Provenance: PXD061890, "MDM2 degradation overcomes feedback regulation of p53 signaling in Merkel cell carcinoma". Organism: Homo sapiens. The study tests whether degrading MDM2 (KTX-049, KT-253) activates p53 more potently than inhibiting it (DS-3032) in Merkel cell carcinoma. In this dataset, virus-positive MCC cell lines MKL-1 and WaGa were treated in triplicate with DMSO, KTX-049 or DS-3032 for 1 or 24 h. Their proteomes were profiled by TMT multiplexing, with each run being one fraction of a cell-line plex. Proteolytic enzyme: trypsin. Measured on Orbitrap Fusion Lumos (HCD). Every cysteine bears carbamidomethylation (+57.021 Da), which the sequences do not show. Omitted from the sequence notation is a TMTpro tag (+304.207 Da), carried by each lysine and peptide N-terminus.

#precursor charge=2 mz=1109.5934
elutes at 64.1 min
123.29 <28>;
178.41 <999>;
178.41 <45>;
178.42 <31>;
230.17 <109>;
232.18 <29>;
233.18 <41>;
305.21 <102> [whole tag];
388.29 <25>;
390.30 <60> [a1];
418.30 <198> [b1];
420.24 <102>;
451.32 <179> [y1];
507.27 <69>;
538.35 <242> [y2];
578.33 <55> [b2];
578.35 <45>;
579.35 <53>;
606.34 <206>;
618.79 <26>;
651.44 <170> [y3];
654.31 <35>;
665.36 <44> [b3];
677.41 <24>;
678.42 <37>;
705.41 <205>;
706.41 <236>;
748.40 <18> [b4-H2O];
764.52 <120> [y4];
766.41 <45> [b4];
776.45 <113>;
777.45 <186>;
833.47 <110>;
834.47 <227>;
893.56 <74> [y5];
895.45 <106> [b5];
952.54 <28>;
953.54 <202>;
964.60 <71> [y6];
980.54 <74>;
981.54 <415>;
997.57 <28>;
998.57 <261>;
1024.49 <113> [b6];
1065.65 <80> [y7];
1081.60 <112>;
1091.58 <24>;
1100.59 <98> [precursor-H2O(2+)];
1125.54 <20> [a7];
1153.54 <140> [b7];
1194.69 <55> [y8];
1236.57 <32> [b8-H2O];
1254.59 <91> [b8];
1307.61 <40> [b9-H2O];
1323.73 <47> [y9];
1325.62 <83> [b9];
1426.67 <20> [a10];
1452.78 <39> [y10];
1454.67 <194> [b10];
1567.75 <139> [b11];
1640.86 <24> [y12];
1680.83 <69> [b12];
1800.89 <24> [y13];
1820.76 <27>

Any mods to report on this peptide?
Modifications to report: none.

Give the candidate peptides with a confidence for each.
LCSTEEETAELLSK
Confidence: firm